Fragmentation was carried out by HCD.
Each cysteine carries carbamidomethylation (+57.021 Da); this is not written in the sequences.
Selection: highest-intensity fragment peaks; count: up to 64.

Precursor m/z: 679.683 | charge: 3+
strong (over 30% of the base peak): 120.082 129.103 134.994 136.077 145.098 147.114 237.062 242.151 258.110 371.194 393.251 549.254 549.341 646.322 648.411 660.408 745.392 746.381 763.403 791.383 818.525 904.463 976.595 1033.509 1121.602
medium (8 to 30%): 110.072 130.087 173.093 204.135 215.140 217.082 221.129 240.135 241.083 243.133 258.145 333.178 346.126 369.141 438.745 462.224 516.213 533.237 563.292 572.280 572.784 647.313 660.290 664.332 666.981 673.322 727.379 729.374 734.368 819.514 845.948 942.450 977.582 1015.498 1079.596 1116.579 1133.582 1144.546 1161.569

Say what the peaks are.
y2 +KG	204.135
y3 +E	333.178
y4 +E	462.224
y5 +S	549.254
y7 +LE	791.383
y8 +I	904.463
y9 +E	1033.509
y10 +Q	1161.569
b6	664.332
b7 +V	763.403
b10 +LQE	1133.582
y6-H2O	660.290
y9-H2O	1015.498
y10-NH3	1144.546
y10-H2O++	572.280
b5-H2O	533.237
b6-H2O	646.322
b6-NH3	647.313
b7-H2O	745.392
b7-NH3	746.381
int(ESE)	346.126
int(LQE)	371.194
imm F	120.082
y10-H2O++ iso1	572.784

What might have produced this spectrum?
QSTSFLVLQEILESEEKG
Confidence in the match: near certain, 99%